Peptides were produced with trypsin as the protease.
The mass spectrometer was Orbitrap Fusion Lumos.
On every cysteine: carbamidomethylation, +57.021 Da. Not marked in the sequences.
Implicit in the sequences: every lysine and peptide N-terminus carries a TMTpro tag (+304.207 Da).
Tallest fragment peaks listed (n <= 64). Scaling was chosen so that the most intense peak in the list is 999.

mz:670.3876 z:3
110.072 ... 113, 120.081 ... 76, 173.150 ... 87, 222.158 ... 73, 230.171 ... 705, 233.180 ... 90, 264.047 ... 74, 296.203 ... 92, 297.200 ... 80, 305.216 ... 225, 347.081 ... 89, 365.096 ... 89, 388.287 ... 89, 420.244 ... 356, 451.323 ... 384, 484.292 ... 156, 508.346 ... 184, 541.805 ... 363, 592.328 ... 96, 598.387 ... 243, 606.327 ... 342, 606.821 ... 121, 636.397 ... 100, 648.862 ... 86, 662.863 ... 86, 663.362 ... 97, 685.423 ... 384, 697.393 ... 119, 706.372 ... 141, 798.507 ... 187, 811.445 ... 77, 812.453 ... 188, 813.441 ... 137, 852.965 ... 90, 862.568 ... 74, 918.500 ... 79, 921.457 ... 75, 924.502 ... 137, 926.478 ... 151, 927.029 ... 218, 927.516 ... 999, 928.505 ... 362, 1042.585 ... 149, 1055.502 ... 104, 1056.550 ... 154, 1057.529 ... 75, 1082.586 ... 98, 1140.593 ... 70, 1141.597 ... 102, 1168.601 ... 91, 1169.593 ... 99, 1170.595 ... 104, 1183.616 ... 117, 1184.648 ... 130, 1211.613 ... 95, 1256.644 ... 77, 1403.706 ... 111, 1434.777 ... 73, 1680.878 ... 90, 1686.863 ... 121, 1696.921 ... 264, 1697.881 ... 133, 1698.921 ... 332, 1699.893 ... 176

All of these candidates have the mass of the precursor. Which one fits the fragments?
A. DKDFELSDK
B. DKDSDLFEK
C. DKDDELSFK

C (DKDDELSFK).

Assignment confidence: near certain
Interpreted peaks: 120.081 -> F immonium, 305.216 -> cleaved tag, 420.244 -> b_1, 451.323 -> y_1, 484.292 -> b_3²⁺, 541.805 -> b_4²⁺, 598.387 -> y_2, 606.327 -> b_5²⁺, 662.863 -> b_6²⁺, 663.362 -> int. KDD, 685.423 -> y_3, 798.507 -> y_4, 1042.585 -> y_6, 1082.586 -> b_4, 1140.593 -> y_7-NH3